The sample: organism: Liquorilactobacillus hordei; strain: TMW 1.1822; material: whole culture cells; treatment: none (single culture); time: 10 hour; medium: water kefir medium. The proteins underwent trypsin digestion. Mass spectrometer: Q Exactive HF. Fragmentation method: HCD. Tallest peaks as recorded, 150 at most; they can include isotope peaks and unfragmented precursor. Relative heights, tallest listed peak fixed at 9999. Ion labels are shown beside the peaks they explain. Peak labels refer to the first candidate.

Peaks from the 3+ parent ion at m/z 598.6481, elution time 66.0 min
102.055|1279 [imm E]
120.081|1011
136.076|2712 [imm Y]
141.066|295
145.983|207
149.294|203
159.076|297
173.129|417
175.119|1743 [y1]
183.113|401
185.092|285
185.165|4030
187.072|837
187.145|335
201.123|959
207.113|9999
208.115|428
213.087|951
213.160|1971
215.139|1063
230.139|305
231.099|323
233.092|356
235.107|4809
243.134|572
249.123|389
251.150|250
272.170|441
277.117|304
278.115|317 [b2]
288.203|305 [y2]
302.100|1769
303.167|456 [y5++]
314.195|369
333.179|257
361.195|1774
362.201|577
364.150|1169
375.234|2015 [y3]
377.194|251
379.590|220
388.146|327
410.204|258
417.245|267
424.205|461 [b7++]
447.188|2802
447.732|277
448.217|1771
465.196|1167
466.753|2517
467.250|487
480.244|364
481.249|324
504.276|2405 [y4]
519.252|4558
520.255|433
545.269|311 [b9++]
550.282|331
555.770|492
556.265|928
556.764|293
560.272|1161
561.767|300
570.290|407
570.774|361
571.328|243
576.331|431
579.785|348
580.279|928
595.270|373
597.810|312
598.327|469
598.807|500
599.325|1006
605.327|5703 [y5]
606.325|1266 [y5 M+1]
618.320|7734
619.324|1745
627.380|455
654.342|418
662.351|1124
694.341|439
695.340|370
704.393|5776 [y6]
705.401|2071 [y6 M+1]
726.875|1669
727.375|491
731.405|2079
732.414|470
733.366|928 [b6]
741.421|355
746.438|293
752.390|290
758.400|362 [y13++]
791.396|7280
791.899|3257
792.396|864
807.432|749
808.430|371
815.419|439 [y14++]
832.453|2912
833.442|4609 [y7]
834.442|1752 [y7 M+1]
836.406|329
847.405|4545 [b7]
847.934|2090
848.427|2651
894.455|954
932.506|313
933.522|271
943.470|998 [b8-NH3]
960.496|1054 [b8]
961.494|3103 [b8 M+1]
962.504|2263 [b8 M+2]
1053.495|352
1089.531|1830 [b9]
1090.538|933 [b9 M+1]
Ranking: {"YNIRGENIEVTESIR isolated at M+1": 0.90, "VLEEAREPENPLLER": 0.05}
The fragments do not clearly separate these candidates.
Mods: none
Formula: C76H125N23O27
Backbone bonds with an ion: 11 of 14
Residues whose order the peaks leave open: I3-E6
Apparently also in the isolation window: ADNSLVDFGEK/2 at m/z 597.79, with 187.072 b2, 333.179 y3, 388.146 b4, 480.244 y4, 595.270 y5, 694.341 y6, 894.455 y8